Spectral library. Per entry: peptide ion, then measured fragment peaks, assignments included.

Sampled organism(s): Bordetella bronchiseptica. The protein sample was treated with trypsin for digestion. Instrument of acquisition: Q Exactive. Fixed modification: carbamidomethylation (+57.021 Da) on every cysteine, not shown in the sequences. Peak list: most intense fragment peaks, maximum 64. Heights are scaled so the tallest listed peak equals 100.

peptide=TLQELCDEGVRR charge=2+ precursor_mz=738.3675
101.071	68	immonium Q
101.108	10	?
102.056	8	immonium E
109.305	8	?
110.072	33	?
112.087	18	immonium R-NH3
123.771	9	?
129.103	43	?
130.087	13	?
133.043	9	immonium C(cam)
136.076	32	?
143.118	31	?
147.113	31	?
157.098	8	?
171.113	23	?
175.119	79	y1
185.129	11	?
185.166	16	?
187.145	100	a2
195.113	21	?
197.128	10	b2-H2O
201.124	19	?
204.133	19	?
213.159	12	?
215.139	33	b2
229.119	10	?
240.098	9	?
240.171	8	?
242.151	7	?
258.108	26	?
258.146	11	?
268.166	10	?
305.149	11	?
308.681	8	?
315.166	11	?
343.198	10	b3
347.191	12	?
354.165	10	?
371.190	8	LQE internal
388.187	22	?
411.190	10	?
470.284	12	y4-NH3
472.241	17	b4
487.311	16	y4
517.229	10	?
599.332	11	y5-NH3
616.354	50	y5
654.082	8	?
668.355	11	?
673.071	9	?
703.365	21	?
716.351	13	?
774.387	9	?
830.394	9	?
852.488	9	?
874.381	24	y7-NH3
987.460	17	?
1116.514	15	y9-NH3
1136.072	8	?
1174.605	18	?
1244.549	11	?
1297.668	10	?
1298.670	10	?
1319.604	8	?
ID confidence: confident, 99%